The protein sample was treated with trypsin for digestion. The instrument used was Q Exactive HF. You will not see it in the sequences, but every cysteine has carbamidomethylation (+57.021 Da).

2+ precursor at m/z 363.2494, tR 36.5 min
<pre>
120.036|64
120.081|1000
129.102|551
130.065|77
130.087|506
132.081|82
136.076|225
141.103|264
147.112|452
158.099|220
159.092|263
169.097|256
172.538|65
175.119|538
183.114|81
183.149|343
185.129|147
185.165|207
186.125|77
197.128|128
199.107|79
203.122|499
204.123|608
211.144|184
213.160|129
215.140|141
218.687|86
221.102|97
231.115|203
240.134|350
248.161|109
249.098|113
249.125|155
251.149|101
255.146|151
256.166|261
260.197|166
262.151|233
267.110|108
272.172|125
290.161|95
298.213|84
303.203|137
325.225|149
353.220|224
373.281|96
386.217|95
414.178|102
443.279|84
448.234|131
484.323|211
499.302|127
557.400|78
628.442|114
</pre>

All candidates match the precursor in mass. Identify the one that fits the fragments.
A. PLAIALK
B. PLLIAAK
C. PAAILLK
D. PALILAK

C.

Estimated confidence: almost certain
Matched peaks: y1-H2O at 129.102, y1-NH3 at 130.087, a2 at 141.103, y1 at 147.112, b2 at 169.097, b3 at 240.134, internal-AAI at 256.166, y2 at 260.197, internal-AIL at 298.213, a4 at 325.225, b4 at 353.220, y3 at 373.281, y5 at 557.400, y6 at 628.442